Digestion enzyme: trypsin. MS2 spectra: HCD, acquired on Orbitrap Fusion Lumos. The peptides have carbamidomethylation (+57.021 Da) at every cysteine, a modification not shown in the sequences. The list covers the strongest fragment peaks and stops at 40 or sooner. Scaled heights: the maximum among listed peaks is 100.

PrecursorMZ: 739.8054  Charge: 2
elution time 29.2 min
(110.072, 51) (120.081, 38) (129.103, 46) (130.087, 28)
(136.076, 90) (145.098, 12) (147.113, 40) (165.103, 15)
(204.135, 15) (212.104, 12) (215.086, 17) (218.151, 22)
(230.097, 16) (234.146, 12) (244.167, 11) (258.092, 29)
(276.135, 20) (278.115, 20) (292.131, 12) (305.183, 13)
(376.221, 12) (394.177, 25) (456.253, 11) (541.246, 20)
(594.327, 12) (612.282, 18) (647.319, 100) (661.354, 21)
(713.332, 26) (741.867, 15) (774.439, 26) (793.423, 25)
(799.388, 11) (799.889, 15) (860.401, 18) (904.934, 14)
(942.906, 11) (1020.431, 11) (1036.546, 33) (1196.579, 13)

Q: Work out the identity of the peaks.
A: y1 147.113, y2 234.146, y3 394.177, y4 541.246, y5 612.282, y6 713.332, y7 860.401, y8 1020.431, y1-H2O 129.103, y1-NH3 130.087, b3-H2O 212.104, a2 145.098, imm. F 120.081

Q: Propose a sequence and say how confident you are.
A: ATGNDCFTAFCSK
Certainty: very strong, 99%
Next best: -

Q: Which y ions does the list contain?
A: y1, y2, y3, y4, y5, y6, y7 and y8.